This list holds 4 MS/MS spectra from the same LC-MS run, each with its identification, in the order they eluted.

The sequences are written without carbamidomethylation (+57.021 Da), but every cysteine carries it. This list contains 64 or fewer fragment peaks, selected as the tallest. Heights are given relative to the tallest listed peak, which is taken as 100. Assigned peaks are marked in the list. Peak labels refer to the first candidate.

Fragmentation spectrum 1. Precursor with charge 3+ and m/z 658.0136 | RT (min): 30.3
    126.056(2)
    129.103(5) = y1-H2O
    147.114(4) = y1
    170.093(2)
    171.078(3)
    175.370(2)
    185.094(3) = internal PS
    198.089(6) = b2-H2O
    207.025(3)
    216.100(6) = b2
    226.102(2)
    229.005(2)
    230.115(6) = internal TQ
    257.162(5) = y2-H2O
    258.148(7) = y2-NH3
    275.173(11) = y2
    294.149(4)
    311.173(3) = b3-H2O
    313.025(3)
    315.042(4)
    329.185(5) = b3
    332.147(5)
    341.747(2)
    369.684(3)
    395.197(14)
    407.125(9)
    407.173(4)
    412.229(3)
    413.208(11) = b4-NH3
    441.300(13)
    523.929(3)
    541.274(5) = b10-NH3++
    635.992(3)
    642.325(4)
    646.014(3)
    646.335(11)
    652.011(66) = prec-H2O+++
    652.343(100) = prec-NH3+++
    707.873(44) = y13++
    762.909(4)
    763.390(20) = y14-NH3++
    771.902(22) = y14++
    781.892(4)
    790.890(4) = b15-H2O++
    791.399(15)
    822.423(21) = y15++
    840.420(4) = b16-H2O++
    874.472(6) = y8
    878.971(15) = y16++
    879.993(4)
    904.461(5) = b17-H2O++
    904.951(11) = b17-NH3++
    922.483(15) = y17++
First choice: QSLTQTPGREPSTSQVQK
Probability correct: 90%
Precursor error: +8.5 ppm
Matched intensity: 75%
Order taken from the database: T6-E10, P11-V16

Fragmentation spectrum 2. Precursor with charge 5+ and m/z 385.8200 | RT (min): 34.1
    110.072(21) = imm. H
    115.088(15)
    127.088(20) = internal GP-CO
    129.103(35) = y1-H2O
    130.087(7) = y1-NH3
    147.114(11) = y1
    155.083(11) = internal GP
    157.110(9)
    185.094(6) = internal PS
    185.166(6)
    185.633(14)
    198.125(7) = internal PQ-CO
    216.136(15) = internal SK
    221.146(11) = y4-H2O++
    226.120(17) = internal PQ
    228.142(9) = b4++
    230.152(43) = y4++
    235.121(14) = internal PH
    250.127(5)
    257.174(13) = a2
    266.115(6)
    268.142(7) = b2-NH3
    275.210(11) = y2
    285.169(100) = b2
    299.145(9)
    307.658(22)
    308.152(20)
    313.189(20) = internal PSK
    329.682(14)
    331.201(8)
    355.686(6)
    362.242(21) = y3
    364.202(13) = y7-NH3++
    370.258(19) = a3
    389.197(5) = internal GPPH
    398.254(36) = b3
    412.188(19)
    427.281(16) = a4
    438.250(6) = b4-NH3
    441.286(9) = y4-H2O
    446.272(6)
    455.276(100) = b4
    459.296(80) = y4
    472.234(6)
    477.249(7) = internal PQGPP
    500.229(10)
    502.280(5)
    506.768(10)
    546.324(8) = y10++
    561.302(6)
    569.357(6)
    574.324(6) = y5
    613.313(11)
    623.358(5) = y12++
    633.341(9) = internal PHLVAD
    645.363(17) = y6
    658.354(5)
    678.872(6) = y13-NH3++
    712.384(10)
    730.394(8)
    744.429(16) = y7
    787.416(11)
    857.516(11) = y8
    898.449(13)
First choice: RQLGPQGPPHLVADPSKK
Probability correct: 90%
Precursor error: -0.3 ppm
Matched intensity: 75%
Order taken from the database: R1-Q2, P5-Q6, G7-P8, P9-H10

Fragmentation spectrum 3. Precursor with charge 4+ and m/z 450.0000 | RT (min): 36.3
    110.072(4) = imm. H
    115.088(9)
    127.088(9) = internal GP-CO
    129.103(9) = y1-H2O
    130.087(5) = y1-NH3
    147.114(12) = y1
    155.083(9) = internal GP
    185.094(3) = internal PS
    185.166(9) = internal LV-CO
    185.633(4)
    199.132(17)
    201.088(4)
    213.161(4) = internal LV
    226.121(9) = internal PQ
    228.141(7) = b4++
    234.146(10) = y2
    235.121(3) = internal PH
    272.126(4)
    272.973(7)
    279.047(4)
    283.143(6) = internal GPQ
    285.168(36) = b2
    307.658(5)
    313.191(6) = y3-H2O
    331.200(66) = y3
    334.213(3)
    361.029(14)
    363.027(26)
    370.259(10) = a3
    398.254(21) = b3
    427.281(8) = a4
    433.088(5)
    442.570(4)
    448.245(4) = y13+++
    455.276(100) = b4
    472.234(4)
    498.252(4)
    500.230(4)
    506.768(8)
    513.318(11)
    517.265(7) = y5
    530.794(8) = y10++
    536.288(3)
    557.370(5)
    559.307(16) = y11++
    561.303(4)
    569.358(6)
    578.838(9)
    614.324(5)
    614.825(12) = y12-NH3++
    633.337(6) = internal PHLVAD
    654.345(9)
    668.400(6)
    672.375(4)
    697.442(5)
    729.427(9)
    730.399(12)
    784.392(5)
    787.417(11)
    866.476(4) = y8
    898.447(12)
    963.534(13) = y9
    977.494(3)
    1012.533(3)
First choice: RQLGPQGPPHLVADPSK
Probability correct: 90%
Precursor error: +0.9 ppm
Matched intensity: 63%
Order taken from the database: R1-Q2, P5-Q6, H10-V12, A13-D14

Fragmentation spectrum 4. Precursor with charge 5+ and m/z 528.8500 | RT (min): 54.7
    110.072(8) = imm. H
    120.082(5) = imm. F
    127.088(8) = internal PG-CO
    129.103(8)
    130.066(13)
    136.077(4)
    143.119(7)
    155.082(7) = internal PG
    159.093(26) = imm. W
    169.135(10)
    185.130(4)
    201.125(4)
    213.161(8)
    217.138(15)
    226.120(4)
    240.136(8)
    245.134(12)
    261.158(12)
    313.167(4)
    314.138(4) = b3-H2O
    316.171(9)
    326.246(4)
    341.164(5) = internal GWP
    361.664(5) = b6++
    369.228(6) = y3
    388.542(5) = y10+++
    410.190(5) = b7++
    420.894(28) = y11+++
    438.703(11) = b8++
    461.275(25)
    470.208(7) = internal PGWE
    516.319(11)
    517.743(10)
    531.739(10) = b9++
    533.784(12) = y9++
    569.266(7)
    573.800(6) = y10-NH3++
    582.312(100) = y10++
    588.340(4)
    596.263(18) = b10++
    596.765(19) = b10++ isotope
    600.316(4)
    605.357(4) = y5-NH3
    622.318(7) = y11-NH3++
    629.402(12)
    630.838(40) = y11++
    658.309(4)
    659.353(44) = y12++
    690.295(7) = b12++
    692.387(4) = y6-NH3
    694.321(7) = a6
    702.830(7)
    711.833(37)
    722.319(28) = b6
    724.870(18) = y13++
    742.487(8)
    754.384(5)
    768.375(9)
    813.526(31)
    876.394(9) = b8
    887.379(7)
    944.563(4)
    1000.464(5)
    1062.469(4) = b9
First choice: HGHFGWPGWEMGPPGNWSPRPPR selected as M+1
Probability correct: 90%
Matched intensity: 60%
Order taken from the database: H1-W6, G15-R20, P21-R23

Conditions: Sample from Homo sapiens. For digestion, trypsin was used. The spectra were recorded with HCD fragmentation.